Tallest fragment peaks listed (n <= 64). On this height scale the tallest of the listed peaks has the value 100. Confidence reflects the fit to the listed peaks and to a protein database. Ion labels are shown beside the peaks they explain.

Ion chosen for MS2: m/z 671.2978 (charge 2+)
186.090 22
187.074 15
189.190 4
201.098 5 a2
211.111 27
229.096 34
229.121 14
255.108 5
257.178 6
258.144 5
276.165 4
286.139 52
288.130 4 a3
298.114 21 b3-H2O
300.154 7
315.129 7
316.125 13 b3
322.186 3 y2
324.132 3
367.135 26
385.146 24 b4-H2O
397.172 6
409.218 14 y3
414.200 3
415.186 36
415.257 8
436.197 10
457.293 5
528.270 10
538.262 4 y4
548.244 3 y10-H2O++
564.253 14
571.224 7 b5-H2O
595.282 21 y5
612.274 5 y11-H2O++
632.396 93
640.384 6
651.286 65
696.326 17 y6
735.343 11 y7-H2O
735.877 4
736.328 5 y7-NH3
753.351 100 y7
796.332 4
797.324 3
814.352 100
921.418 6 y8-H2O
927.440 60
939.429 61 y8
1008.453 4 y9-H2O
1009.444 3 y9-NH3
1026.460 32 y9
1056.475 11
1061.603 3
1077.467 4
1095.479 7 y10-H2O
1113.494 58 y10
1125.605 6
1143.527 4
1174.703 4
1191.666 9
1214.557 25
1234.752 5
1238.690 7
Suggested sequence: [+43.0058]-GQSSWGTGESFR [very likely, 90%]
Monoisotopic mass: 1340.5745 Da
Bond coverage: 9 of 11
Species: Homo sapiens
Observed mass: 1340.581 Da
Residues the ladder does not order: G1-Q2, F11-R12

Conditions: The sample under study is from Homo sapiens. The sample was digested using trypsin. Which fragmentation method? HCD.